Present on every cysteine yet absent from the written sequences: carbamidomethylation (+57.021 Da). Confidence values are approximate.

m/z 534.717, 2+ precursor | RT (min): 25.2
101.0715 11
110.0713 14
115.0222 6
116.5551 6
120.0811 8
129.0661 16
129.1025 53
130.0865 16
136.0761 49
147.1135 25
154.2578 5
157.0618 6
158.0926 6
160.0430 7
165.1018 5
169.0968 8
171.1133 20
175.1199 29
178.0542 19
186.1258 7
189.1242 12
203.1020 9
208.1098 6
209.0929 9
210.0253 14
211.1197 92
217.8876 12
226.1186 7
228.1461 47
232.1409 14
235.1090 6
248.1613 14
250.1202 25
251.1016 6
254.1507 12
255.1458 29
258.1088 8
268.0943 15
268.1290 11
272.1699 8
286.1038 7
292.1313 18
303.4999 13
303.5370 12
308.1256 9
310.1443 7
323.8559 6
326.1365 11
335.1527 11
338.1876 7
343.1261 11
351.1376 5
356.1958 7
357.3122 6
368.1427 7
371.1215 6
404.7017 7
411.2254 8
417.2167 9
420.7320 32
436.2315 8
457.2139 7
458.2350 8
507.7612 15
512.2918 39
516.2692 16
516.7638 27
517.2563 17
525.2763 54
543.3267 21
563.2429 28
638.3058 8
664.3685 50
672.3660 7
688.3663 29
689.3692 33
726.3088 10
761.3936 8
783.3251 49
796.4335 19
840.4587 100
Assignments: 175.1199 -> y1+ | 232.1409 -> y2+ | 563.2429 -> y5+ | 726.3088 -> y6+ | 783.3251 -> y7+ | 157.0618 -> b1+ | 286.1038 -> b2+ | 343.1261 -> b3+ | 158.0926 -> y1-NH3+ | 268.0943 -> b2-H2O+ | 129.0661 -> a1+ | 258.1088 -> a2+ | 136.0761 -> imm(Y)
Peptide call: [+42.0106]-NEGYSEDGR
Match confidence: high
Formula: C42H61N13O20; Calculated monoisotopic mass: 1067.4156 Da; Explained intensity: 17%; Bonds covered: 6 of 8; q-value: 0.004; From protein: YpuI family protein (KB449_16555, A0ABT6TIF1); Location: 101-109; Residues whose order the peaks leave open: S5-D7

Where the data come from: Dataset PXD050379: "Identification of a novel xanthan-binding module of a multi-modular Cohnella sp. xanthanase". The analysed material came from Cohnella sp. Conditions of this sample: strain: 56 VKM B-36720; genome: JAZDQE000000000; material: culture supernatant (secretome); extract: in-gel tryptic digest. Digestion was done with trypsin. The mass spectrometer used was Q Exactive HF, with HCD as the fragmentation method.